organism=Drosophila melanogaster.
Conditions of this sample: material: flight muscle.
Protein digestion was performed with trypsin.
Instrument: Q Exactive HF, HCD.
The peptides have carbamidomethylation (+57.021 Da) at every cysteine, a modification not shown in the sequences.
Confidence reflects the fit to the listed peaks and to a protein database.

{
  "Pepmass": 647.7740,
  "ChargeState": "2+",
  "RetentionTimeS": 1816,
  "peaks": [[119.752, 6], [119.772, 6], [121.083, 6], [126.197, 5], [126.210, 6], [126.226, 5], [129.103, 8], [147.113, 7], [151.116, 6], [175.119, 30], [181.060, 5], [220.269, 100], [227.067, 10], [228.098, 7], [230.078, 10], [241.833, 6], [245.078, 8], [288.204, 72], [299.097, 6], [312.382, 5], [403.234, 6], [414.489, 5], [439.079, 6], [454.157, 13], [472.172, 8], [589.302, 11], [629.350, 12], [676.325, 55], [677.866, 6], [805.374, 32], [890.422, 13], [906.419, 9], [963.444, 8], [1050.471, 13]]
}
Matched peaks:
- 175.119: y1
- 288.204: y2
- 403.234: y3
- 589.302: y5
- 676.325: y6
- 805.374: y7
- 906.419: y8
- 963.444: y9
- 1050.471: y10
- 245.078: b2
- 227.067: b2-H2O
- 472.172: b5-H2O
Candidates, best first:
1. EDSGTESGEDLR (secure)
Modifications: none
Molecular formula: C49H79N15O26
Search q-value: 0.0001
Residues whose order the peaks leave open: E1-D2, G8-E9